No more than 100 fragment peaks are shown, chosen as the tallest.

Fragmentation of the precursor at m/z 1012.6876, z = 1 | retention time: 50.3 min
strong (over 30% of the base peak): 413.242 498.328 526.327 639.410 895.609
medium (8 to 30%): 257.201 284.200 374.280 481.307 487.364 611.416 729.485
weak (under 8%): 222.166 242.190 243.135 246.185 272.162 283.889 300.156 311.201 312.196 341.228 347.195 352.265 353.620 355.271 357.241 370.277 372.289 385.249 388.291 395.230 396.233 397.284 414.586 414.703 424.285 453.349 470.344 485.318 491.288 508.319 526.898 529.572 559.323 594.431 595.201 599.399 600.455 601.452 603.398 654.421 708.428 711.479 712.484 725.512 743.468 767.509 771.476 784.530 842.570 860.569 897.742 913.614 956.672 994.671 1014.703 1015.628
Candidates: {"GLIEILKKV": "probable, 95%"}
Modifications: none
Elemental formula: C48H89N11O12
Theoretical neutral mass: 1011.6692 Da
Bond coverage: 7 of 8
Source protein: Programmed cell death protein 5 (PDCD5, O14737)
Location: 91-99
Organism: Homo sapiens
Neutral mass: 1011.680 Da
Residues whose order the peaks leave open: G1-L2
Peak labels: int LK 242.190, int IE 243.135, y2 246.185, int KK 257.201, b3 284.200, int ILK 355.271, y3 374.280, a4 385.249, b4-H2O 395.230, b4 413.242, y4-NH3 470.344, y4 487.364, a5 498.328, b5-H2O 508.319, b5 526.327, y5 600.455, a6 611.416, b6 639.410, y6-H2O 711.479, y6 729.485, b7 767.509, y7 842.570, b8 895.609, precursor-H2O 994.671

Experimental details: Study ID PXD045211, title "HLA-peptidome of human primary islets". Sampled organism(s): Homo sapiens. The sample: material: pancreatic islets; clinical group: non-diabetic donor; treatment: none (untreated); extract: HLA class I-bound peptides (W6/32 immunoprecipitation). Enzyme: none (no digestion step). Note that the instrument was timsTOF SCP.